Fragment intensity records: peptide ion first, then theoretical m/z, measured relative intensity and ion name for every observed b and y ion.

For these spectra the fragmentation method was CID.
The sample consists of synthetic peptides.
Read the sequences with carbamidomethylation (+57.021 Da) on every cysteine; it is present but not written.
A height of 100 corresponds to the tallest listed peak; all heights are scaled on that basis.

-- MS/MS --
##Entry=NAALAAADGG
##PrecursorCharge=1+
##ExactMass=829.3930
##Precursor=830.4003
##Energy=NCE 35
Mass             Rel. Int. [%]    label
--------------------------------------------------
257.12           1                b(3)
370.21           4                b(4)
390.16           2                y(5)
441.25           13               b(5)
461.20           6                y(6)
512.28           19               b(6)
574.28           7                y(7)
583.32           18               b(7)
645.32           6                y(8)
698.35           71               b(8)
716.36           2                y(9)
755.37           100              b(9)

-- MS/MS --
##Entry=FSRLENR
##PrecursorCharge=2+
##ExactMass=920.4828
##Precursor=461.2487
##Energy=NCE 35
Mass             Rel. Int. [%]    label
--------------------------------------------------
175.12           13               y(1)
235.11           7                b(2)
289.16           83               y(2)
344.20           4                y(5) 2+
374.19           6                b(6) 2+
387.71           6                y(6) 2+
391.21           10               b(3)
418.20           7                y(3)
504.29           5                b(4)
531.29           19               y(4)
633.34           100              b(5)
687.39           2                y(5)
747.38           20               b(6)
774.42           3                y(6)

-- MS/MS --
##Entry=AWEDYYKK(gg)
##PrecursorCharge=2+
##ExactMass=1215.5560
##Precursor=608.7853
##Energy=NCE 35
Mass             Rel. Int. [%]    label
--------------------------------------------------
258.12           61               b(2)
261.16           9                y(1)
358.19           1                y(4) 2+
387.17           12               b(3)
389.25           26               y(2)
478.71           6                b(7) 2+
480.23           6                y(6) 2+
502.19           16               b(4)
552.31           85               y(3)
573.27           34               y(7) 2+
665.26           19               b(5)
715.38           31               y(4)
828.32           14               b(6)
830.40           78               y(5)
956.41           2                b(7)
959.45           100              y(6)

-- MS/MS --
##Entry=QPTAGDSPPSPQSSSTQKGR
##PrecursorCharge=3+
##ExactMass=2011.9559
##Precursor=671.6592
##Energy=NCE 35
Mass             Rel. Int. [%]    label
--------------------------------------------------
226.12           1                b(2)
360.24           1                y(3)
382.21           3                y(7) 2+
398.20           2                b(4)
425.72           3                y(8) 2+
455.22           2                b(5)
488.29           2                y(4)
489.75           2                y(9) 2+
538.28           33               y(10) 2+
570.25           3                b(6)
589.34           3                y(5)
630.32           10               y(12) 2+
657.28           2                b(7)
676.37           2                y(6)
678.85           77               y(13) 2+
722.36           100              y(14) 2+
763.41           4                y(7)
779.88           27               y(15) 2+
808.39           67               y(16) 2+
843.91           9                y(17) 2+
850.44           6                y(8)
851.39           7                b(9)
894.43           33               y(18) 2+
1075.55          4                y(10)
1162.58          2                y(11)

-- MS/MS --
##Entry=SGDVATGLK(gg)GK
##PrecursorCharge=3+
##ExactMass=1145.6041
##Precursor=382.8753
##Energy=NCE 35
Mass             Rel. Int. [%]    label
--------------------------------------------------
145.06           17               b(2)
147.11           4                y(1)
204.13           45               y(2)
223.64           10               y(3) 2+
260.09           25               b(3)
280.18           15               y(4) 2+
308.69           28               y(5) 2+
359.16           60               b(4)
394.73           27               y(7) 2+
430.19           24               b(5)
444.27           30               y(8) 2+
446.27           100              y(3)
472.25           20               b(9) 2+
500.76           1                b(10) 2+
501.78           62               y(9) 2+
530.29           24               y(10) 2+
531.24           11               b(6)
559.36           14               y(4)
588.26           25               b(7)
616.38           32               y(5)
701.35           3                b(8)
717.43           8                y(6)
788.46           2                y(7)

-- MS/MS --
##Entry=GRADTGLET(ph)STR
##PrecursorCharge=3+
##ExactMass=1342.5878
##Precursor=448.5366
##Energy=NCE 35
Mass             Rel. Int. [%]    label
--------------------------------------------------
143.09           1                b(3) 2+
175.12           11               y(1)
200.60           2                b(4) 2+
214.13           5                b(2)
251.12           3                b(5) 2+
272.61           9                y(4) 2+
276.17           47               y(2)
279.64           23               b(6) 2+
285.17           2                b(3)
336.18           79               b(7) 2+
337.13           82               y(5) 2+
363.20           30               y(3)
393.67           25               y(6) 2+
400.70           100              b(8) 2+
422.18           19               y(7) 2+
472.71           8                y(8) 2+
491.21           6                b(9) 2+
501.24           9                b(5)
534.72           27               b(10) 2+
544.21           63               y(4)
558.26           58               b(6)
565.74           19               y(10) 2+
585.25           6                b(11) 2+
671.35           51               b(7)
673.26           70               y(5)
786.34           3                y(6)
800.39           6                b(8)